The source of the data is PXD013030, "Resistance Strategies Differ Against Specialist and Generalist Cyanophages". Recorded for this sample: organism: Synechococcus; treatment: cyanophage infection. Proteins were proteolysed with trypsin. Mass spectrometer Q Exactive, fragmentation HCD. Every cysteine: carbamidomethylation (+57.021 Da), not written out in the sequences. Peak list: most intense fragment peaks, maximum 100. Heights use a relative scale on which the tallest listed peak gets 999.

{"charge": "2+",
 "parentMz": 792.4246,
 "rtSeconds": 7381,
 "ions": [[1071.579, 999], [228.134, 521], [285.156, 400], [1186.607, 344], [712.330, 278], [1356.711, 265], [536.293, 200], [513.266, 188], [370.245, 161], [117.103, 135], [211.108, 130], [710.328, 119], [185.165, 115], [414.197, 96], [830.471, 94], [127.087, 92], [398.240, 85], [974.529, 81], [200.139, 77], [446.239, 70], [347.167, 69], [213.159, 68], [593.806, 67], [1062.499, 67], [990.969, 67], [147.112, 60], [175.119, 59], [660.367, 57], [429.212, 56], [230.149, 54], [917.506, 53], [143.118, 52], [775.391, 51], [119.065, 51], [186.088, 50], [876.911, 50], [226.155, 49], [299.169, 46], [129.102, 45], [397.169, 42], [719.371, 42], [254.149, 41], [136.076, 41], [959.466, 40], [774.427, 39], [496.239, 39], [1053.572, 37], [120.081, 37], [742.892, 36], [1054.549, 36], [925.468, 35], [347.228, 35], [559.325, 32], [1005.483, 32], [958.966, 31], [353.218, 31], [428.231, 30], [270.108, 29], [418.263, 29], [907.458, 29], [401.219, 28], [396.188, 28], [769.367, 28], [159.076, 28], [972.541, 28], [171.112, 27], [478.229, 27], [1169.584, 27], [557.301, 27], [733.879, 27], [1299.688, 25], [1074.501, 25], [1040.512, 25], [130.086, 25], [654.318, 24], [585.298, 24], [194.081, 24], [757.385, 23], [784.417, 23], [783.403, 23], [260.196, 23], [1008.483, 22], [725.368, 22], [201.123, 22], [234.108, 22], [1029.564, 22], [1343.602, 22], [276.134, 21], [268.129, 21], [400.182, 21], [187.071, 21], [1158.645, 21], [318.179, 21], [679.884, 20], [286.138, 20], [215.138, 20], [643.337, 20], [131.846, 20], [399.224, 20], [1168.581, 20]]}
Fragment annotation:
y1-H2O 129.102
y1-NH3 130.086
int. GI-CO 143.118
y1 147.112
int. AS 159.076
int. GI 171.112
int. QG 186.088
a2 200.139
int. SL 201.123
b2-NH3 211.108
b2 228.134
y2 260.196
b3-NH3 268.129
int. DPG 270.108
b3 285.156
int. GID 286.138
int. QGI 299.169
y3 347.228
a4 370.245
b4 398.240
int. QGID 414.197
y4 418.263
b5-NH3 496.239
b5 513.266
y11^2 536.293
y12-NH3^2 585.298
y12^2 593.806
y6-NH3 643.337
y6 660.367
y15-H2O^2 733.879
y15^2 742.892
y8 830.471
b10-NH3 907.458
y9 917.506
y10 974.529
y11-H2O 1053.572
y11-NH3 1054.549
y11 1071.579
y12-NH3 1169.584
y12 1186.607
y13 1299.688
y14 1356.711
Best hit: VQGIDPGSGLNQASLK, probability 0.99
Modified residues: none | Monoisotopic mass: 1582.8315 Da | Precursor mass error: +2.0 ppm | Share of listed intensity explained: 64% | Observed mass: 1582.835 Da | Residues the ladder does not order: G9-L10, N11-Q12